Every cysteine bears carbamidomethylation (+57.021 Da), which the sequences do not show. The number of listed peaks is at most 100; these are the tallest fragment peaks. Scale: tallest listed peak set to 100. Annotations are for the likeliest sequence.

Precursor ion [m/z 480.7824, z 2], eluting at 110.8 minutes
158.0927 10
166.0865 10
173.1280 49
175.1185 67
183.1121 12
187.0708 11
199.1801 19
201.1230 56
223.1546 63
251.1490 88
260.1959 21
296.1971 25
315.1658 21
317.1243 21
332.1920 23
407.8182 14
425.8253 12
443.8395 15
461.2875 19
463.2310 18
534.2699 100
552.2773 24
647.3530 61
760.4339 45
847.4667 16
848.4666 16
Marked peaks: 173.1280 is a(2); 183.1121 is b(2)-H2O; 201.1230 is b(2); 296.1971 is b(3)-H2O; 315.1658 is y(3)-NH3; 317.1243 is internal-AMN; 332.1920 is y(3); 463.2310 is y(4); 534.2699 is y(5); 647.3530 is y(6); 760.4339 is y(7); 847.4667 is y(8); 848.4666 is y(8)+i
Possible sequences:
#1 LSLLAMNAK	99%
Modified residues: none
Theoretical neutral mass: 959.5474 Da
Share of listed intensity explained: 55%
Bond coverage: 6 of 8
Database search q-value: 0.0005
From protein: DNA polymerase III subunit alpha (dnaE, Q9HXZ1)
Protein's organism: Pseudomonas aeruginosa
Observed mass: 959.550 Da

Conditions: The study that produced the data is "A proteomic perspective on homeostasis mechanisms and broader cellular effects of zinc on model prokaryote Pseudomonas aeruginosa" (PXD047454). Organism(s): Pseudomonas aeruginosa PAO1. Cell pellets lysed in HEPES/SDS, benzonase, DTT/iodoacetamide, magnetic bead (SP3-like) clean-up, trypsin digestion; C18 nanoLC 240-min gradient on Q Exactive, DDA top10 and DIA 24 m/z windows. Recorded for this sample: material: cells; medium: M9 minimal medium; time: 16 h (mid-log phase). Digestion of the proteins employed trypsin. Acquired on Q Exactive.